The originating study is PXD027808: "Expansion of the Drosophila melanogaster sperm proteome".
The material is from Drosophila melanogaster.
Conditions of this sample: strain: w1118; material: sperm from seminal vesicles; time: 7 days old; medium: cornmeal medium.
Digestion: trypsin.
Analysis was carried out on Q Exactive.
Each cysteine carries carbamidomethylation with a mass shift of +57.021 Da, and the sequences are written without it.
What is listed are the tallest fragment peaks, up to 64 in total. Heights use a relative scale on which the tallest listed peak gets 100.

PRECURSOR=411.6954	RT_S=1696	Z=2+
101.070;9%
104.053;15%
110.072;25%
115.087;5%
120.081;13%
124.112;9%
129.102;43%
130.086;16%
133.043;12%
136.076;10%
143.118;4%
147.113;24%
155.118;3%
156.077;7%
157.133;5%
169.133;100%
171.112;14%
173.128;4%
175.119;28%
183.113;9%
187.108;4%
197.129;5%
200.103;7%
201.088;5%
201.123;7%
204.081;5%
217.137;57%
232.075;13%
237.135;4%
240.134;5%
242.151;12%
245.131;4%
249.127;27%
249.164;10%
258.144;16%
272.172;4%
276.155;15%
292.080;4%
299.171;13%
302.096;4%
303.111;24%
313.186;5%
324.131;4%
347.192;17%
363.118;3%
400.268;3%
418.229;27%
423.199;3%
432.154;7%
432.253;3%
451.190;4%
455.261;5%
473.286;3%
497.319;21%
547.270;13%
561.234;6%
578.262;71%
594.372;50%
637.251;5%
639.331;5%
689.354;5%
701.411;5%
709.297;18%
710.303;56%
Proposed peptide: LMCAAEK [almost certain, 99%]
Calculated monoisotopic mass: 821.3775 Da
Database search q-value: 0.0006
Neutral mass: 821.376 Da
Peaks accounted for:
m/z 104.05: M immonium
m/z 129.10: y1-18
m/z 130.09: y1-17
m/z 133.04: C(cam) immonium
m/z 147.11: y1
m/z 217.14: a2
m/z 245.13: b2
m/z 258.14: y2-18
m/z 276.16: y2
m/z 303.11: int. CAA
m/z 347.19: y3
m/z 363.12: int. MCA
m/z 418.23: y4
m/z 432.15: int. CAAE
m/z 561.23: y5-17
m/z 578.26: y5
m/z 709.30: y6